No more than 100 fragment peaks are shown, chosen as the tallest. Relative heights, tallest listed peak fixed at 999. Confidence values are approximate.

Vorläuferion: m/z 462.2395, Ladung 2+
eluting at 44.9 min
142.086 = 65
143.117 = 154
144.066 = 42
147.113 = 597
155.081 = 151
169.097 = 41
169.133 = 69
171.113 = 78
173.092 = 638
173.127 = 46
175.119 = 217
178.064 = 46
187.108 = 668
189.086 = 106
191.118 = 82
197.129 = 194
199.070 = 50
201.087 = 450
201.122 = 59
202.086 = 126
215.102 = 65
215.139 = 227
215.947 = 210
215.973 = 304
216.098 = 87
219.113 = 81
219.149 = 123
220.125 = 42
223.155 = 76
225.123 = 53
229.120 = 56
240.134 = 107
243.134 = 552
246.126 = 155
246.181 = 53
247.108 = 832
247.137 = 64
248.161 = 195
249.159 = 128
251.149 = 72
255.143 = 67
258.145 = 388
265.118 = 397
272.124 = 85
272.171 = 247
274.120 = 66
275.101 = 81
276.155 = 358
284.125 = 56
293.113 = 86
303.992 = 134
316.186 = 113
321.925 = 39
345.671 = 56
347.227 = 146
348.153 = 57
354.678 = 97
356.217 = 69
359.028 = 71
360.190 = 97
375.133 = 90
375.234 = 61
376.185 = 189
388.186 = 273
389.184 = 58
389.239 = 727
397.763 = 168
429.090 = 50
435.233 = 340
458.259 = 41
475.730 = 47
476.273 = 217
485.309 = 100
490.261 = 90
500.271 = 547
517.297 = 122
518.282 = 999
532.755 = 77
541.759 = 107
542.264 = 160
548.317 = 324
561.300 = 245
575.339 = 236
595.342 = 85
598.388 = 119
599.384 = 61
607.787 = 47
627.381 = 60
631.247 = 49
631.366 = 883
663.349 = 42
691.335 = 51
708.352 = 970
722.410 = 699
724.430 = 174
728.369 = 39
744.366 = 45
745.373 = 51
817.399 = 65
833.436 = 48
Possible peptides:
#1 EYLELEK (confidence 95%)
PTMs: none; Molecular formula: C42H66N8O15; Precursor mass error: -0.3 ppm; Explained intensity: 29%; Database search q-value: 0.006; Protein: Protein HEXIM1 (HEXIM1, Q0X0C4); Position in protein: 251-257; Stretches of unproven order: E1-Y2
Annotation: 147.113 (y1); 276.155 (y2); 389.239 (y3); 518.282 (y4); 631.366 (y5); 316.186 (y5^2); 293.113 (b2); 258.145 (y2-H2O); 500.271 (y4-H2O); 275.101 (b2-H2O); 388.186 (b3-H2O); 265.118 (a2); 356.217 (int. LEL)
Probable second peptide in the scan: DVC[+57.0215]LYPR, 2+, precursor 461.73. Ions: 175.119 (y1); 215.102 (b2); 272.171 (y2); 375.133 (b3); 435.233 (y3); 548.317 (y4); 708.352 (y5)

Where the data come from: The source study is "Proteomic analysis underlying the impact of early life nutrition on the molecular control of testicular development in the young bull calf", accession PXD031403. Species of origin: Bos taurus. The sample: material: testes parenchyma. Protease: trypsin. The fragmentation method was HCD, and the measurements were made on Q Exactive.